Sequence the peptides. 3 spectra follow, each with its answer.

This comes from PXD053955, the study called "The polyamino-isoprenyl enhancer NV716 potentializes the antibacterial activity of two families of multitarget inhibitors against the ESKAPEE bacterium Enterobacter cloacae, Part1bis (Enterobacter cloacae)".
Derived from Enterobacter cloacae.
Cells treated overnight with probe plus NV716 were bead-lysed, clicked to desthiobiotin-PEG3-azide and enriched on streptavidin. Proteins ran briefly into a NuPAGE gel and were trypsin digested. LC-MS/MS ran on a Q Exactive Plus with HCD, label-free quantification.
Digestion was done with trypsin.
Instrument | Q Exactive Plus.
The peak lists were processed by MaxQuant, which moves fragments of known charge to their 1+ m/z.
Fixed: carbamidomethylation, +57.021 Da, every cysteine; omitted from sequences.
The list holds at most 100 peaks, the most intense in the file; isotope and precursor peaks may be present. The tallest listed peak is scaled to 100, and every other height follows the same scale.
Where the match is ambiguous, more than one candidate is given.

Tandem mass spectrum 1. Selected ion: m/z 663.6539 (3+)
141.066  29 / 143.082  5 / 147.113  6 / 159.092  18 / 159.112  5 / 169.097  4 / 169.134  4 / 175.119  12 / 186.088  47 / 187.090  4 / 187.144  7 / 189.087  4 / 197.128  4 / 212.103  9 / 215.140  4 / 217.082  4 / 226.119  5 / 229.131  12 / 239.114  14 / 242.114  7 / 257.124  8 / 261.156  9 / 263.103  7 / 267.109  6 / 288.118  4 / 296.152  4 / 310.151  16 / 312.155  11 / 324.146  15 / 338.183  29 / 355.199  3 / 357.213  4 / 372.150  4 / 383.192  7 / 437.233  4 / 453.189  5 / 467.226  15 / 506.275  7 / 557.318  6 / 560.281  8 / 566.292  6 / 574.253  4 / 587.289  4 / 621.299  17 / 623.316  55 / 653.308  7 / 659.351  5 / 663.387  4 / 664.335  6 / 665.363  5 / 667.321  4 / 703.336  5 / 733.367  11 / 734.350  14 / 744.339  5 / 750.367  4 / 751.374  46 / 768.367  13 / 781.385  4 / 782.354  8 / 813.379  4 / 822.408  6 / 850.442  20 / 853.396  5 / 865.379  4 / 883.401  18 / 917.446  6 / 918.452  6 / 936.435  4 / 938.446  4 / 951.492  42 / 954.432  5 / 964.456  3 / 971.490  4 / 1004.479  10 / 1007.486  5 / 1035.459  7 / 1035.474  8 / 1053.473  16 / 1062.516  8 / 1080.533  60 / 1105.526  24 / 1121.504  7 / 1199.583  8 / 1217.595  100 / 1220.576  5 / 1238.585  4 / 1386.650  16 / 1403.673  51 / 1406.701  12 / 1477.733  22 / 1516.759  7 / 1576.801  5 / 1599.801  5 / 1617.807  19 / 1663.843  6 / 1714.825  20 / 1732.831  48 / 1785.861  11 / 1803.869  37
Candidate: GGAADTIWHETVQGVEYR
Confidence in the match: near certain, 99%
Runners-up: none in contention
Molecular formula: C87H129N25O29
Precursor mass error: +0.5 ppm
Bond coverage: 15 of 17
From protein: Phage tail protein (HWQ14_08370, A0A7H8UCV9)
Assigned peaks: 143.082 int(AA); 159.092 imm(W); 175.119 y1; 186.088 b3; 187.090 b3 isotope; 187.144 int(TI-CO); 189.087 int(DT-CO); 197.128 int(TI-H2O); 215.140 int(TI); 217.082 int(DT); 229.131 a4; 239.114 b4-H2O; 257.124 b4; 267.109 int(HE); 288.118 int(ADT); 296.152 int(WH-CO); 324.146 int(WH); 338.183 y2; 372.150 b5; 437.233 int(IWH); 453.189 int(WHE); 467.226 y3; 566.292 y4; 623.316 y5; 703.336 b14-H2O++; 733.367 y6-H2O; 734.350 y6-NH3; 750.367 y12-NH3++; 751.374 y6; 850.442 y7; 951.492 y8; 1062.516 y9-H2O; 1080.533 y9; 1121.504 b11-H2O; 1199.583 y10-H2O; 1217.595 y10; 1220.576 b12-H2O; 1238.585 b12; 1386.650 y11-NH3; 1403.673 y11; 1516.759 y12; 1599.801 y13-H2O; 1617.807 y13; 1714.825 y14-H2O; 1732.831 y14; 1785.861 y15-H2O; 1803.869 y15

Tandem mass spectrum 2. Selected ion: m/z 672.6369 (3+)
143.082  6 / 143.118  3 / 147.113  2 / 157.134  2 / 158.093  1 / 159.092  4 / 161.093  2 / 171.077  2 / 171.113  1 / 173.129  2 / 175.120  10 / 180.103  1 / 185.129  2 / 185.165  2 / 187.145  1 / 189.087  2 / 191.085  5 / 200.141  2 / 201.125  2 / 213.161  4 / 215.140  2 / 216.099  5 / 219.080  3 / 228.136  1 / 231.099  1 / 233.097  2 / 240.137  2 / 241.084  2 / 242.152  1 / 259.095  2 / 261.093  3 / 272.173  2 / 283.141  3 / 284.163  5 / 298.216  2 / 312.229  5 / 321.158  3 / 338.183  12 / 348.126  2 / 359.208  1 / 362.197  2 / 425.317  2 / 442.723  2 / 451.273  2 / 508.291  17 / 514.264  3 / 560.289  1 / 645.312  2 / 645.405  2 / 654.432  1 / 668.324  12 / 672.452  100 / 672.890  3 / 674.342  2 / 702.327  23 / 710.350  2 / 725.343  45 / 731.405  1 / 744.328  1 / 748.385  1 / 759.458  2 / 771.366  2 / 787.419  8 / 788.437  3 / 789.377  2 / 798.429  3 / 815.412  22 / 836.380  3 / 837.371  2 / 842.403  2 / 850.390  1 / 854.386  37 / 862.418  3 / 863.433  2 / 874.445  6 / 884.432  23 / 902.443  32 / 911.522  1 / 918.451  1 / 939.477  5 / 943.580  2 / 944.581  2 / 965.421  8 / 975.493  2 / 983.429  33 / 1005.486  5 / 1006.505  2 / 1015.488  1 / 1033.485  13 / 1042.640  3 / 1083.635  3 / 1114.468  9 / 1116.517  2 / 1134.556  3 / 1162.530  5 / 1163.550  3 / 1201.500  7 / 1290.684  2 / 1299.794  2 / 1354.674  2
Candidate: IRDEMGLSMEEGCGIYR
Confidence in the match: near certain, 99%
Runners-up: none in contention
Molecular formula: C82H134N24O29S3
Precursor mass error: -1.1 ppm
Bond coverage: 12 of 16
Assigned peaks: 143.118 int(GL-CO); 158.093 y1-NH3; 171.113 int(GL); 173.129 int(LS-CO); 175.120 y1; 191.085 int(SM-CO); 201.125 int(LS); 219.080 int(SM); 231.099 int(EE-CO); 233.097 int(EM-CO); 241.084 int(EE-H2O); 259.095 int(EE); 261.093 int(EM); 321.158 y2-NH3; 338.183 y2; 348.126 int(SME); 442.723 b8-H2O++; 451.273 y3; 508.291 y4; 514.264 b4; 668.324 y5; 702.327 b6; 725.343 y6; 787.419 a7; 815.412 b7; 836.380 y7-H2O; 854.386 y7; 874.445 a8; 884.432 b8-H2O; 902.443 b8; 965.421 y8-H2O; 983.429 y8; 1005.486 a9; 1033.485 b9; 1114.468 y9; 1162.530 b10; 1201.500 y10

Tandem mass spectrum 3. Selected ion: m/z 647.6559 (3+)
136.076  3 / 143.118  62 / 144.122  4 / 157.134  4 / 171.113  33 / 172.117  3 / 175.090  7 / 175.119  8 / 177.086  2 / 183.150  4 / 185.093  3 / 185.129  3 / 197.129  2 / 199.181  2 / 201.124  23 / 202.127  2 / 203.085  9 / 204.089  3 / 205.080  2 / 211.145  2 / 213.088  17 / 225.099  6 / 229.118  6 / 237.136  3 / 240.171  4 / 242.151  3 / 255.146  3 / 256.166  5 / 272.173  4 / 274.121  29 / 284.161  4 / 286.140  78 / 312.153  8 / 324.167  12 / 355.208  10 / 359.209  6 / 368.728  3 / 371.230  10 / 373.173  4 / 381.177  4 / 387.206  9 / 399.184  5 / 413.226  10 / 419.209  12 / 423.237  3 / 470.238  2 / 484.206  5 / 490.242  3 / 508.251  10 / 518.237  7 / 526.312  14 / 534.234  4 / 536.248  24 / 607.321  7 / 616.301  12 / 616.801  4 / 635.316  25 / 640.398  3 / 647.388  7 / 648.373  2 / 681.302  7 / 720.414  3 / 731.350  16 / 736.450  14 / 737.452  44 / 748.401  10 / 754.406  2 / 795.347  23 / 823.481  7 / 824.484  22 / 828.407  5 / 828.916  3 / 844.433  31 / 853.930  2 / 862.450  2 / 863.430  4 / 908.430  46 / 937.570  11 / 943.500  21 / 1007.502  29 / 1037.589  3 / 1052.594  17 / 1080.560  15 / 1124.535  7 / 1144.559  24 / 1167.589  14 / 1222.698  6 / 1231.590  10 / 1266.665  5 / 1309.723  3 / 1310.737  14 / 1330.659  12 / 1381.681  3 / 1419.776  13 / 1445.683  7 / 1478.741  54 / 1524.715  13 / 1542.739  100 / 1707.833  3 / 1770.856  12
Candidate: GIDIPDVSHVINFDM(ox)PR
Confidence in the match: near certain, 99%
Runners-up: none in contention
Molecular formula: C85H133N23O27S
Precursor mass error: -0.2 ppm
Bond coverage: 15 of 16
Assigned peaks: 143.118 a2; 144.122 a2 isotope; 171.113 b2; 172.117 b2 isotope; 175.119 y1; 183.150 int(IP-CO); 185.093 int(PD-CO); 201.124 int(ID-CO); 202.127 int(ID-CO) isotope; 211.145 int(IP); 213.088 int(PD); 225.099 int(SH); 229.118 int(ID); 237.136 int(HV); 255.146 y2-NH3; 272.173 y2; 286.140 b3; 324.167 int(VSH); 355.208 y3-CH4SO; 419.209 y3; 423.237 int(VSHV); 470.238 y4-CH4SO; 534.234 y4; 536.248 int(PDVSH); 616.301 y10++; 616.801 y10++ isotope; 635.316 int(PDVSHV); 681.302 y5; 731.350 y6-CH4SO; 795.347 y6; 844.433 y7-CH4SO; 908.430 y7; 943.500 y8-CH4SO; 1007.502 y8; 1080.560 y9-CH4SO; 1144.559 y9; 1167.589 y10-CH4SO; 1231.590 y10; 1266.665 y11-CH4SO; 1330.659 y11; 1381.681 y12-CH4SO; 1445.683 y12; 1478.741 y13-CH4SO; 1542.739 y13; 1770.856 y15